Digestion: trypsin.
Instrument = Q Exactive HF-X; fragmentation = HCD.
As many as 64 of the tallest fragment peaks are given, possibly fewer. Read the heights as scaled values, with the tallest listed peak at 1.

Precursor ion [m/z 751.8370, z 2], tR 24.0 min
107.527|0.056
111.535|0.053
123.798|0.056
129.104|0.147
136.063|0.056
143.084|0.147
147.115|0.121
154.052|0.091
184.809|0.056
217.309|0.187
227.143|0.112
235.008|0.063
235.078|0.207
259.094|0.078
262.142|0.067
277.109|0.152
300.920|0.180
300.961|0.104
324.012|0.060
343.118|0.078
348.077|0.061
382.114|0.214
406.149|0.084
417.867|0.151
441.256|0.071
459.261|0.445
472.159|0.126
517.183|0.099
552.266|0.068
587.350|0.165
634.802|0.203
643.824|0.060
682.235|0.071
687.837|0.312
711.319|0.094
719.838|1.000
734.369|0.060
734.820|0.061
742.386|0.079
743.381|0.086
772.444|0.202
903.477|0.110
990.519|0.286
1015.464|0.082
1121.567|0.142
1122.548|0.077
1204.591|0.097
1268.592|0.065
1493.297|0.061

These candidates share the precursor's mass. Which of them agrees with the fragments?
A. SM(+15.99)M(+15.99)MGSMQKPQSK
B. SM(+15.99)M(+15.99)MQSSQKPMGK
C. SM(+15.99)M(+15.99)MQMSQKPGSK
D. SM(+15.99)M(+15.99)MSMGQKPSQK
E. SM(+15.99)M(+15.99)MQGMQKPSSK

The answer is D, SM(+15.99)M(+15.99)MSMGQKPSQK.

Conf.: 0.99
Peak annotations: 129.104 [y1-H2O]; 147.115 [y1]; 235.078 [b2]; 382.114 [b3]; 441.256 [y4-H2O]; 459.261 [y4]; 587.350 [y5]; 634.802 [y11++]; 719.838 [p-CH4SO++]; 772.444 [y7]; 903.477 [y8]; 990.519 [y9]; 1121.567 [y10]; 1204.591 [y11-CH4SO]; 1268.592 [y11]